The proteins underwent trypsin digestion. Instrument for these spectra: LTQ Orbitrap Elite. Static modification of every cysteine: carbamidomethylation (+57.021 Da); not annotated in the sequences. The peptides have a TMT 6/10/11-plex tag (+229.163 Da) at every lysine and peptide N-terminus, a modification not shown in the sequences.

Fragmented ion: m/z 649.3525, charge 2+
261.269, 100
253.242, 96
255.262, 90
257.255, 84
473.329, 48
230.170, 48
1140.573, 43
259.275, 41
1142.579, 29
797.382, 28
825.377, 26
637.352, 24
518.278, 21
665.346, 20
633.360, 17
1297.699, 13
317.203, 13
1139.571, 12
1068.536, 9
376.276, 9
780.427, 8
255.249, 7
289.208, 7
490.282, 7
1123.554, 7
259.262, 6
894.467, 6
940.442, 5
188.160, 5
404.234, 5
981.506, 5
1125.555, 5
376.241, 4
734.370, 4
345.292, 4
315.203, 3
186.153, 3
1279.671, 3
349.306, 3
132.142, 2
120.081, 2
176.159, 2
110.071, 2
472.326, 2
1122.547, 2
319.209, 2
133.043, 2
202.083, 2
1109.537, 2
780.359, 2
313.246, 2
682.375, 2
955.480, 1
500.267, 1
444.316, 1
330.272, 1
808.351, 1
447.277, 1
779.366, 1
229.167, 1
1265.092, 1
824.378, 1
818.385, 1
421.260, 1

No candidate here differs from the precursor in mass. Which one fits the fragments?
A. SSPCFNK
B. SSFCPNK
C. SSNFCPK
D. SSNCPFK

Best fit: C
Matched fragment ions of the b and y series: 5 for A, 5 for B, 11 for C and 7 for D.

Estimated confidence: 0.99
Fragment ions: 376.28 [y1+], 473.33 [y2+], 633.36 [y3+], 780.43 [y4+], 894.47 [y5+], 981.51 [y6+], 317.20 [b1+], 404.23 [b2+], 518.28 [b3+], 665.35 [b4+], 825.38 [b5+], 500.27 [b3-H2O+], 808.35 [b5-NH3+], 289.21 [a1+], 376.24 [a2+], 490.28 [a3+], 637.35 [a4+], 797.38 [a5+], 1297.70 [precursor+], 120.08 [imm(F)], 133.04 [imm(C(cam))], 230.17 [tag ion]